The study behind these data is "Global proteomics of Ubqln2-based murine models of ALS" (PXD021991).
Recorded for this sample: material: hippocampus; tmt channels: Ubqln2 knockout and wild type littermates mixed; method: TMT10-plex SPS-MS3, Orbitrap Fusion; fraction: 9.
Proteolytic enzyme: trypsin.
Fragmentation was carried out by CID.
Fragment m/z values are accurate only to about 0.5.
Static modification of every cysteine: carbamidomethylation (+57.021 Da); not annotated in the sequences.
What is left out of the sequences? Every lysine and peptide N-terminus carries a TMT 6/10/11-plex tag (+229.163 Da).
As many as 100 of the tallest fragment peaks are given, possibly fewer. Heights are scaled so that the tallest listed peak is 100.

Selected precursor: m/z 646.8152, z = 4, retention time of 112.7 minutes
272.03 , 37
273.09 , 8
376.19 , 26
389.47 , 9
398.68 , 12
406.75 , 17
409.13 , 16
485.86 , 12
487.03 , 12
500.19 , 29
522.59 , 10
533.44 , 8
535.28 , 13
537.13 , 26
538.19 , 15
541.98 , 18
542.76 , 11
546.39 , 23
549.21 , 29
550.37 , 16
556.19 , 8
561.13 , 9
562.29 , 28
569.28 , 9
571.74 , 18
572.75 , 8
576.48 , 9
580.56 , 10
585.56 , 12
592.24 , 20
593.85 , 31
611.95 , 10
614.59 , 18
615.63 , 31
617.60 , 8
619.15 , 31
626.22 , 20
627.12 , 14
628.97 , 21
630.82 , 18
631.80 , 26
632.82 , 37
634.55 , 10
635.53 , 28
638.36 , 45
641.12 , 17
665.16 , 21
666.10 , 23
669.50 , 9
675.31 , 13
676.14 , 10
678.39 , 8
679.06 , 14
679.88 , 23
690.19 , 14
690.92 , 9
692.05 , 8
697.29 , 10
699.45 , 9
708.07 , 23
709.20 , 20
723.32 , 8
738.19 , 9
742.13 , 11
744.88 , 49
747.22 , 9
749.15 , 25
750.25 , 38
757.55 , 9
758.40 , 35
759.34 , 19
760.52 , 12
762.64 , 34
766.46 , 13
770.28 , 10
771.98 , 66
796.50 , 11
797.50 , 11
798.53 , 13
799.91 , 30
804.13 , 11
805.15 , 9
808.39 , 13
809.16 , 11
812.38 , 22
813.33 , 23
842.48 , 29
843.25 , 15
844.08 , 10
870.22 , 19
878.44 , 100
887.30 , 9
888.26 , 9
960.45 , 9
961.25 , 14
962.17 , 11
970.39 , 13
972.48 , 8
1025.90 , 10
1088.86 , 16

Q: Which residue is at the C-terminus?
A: R (arginine).

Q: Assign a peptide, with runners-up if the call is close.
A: AMEEGVNHMWTVSAFQQHPR
Match probability: 99%

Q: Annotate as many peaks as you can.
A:
272.03  y2
409.13  y3
665.16  y5
812.38  y6
970.39  y8
679.06  y11++
870.22  y14++
690.19  b4
747.22  b5
708.07  b10++
758.40  b11++
771.98  b18+++
533.44  a3
960.45  b7 or b15++

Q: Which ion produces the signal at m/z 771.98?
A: The identity of the m/z 771.98 peak is b18+++: the first 18 residues (AMEEGVNHMWTVSAFQQH), charge 3+.

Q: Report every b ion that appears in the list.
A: b4, b5, b10, b11 and b18.